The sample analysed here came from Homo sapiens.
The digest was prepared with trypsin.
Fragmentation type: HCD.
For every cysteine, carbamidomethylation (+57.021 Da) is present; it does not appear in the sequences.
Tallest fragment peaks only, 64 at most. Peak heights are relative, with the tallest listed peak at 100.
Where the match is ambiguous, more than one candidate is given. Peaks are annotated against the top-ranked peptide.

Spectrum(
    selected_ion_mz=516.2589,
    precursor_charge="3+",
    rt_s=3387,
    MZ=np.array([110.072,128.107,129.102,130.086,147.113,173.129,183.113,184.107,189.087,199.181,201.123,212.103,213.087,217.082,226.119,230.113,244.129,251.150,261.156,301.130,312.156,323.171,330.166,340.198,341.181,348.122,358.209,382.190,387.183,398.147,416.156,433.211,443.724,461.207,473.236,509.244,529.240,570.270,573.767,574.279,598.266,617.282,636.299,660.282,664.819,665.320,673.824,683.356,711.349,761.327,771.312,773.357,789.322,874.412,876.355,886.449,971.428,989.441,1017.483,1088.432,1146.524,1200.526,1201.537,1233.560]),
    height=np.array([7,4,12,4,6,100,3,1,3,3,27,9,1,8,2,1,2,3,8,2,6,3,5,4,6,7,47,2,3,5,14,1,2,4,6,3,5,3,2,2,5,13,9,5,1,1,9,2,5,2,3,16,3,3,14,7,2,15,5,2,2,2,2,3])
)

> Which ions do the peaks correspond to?
imm(H) at 110.072, y1-H2O at 129.102, y1-NH3 at 130.086, y1 at 147.113, a2 at 173.129, b2-H2O at 183.113, internal PN-CO at 184.107, internal SQ[+0.9840]-CO at 189.087, b2 at 201.123, internal PN at 212.103, internal DP at 213.087, internal SQ[+0.9840] at 217.082, y2-NH3 at 244.129, internal LH at 251.150, y2 at 261.156, internal HY at 301.130, internal LSQ[+0.9840]-H2O at 312.156, internal LSQ[+0.9840] at 330.166, y3-H2O at 340.198, y3-NH3 at 341.181, internal SQ[+0.9840]M at 348.122, y3 at 358.209, internal MLH at 382.190, y6^2+ at 387.183, internal HYD at 416.156, y7^2+ at 443.724, internal LSQ[+0.9840]M at 461.207, y4 at 473.236, y8^2+ at 509.244, internal LHYD at 529.240, y9^2+ at 573.767, y10^2+ at 617.282, y5 at 636.299, y11-H2O^2+ at 664.819, y11-H2O^2+ M+1 at 665.320, y11^2+ at 673.824, y6 at 773.357, y7 at 886.449, y8 at 1017.483, y9 at 1146.524, y10 at 1233.560

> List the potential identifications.
SLLSQ[+0.9840]MLHYDPNK
Certainty: 0.99
Competing matches: none in contention

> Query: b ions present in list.
b2.

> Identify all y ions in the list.
y1, y2, y3, y4, y5, y6, y7, y8, y9, y10 and y11.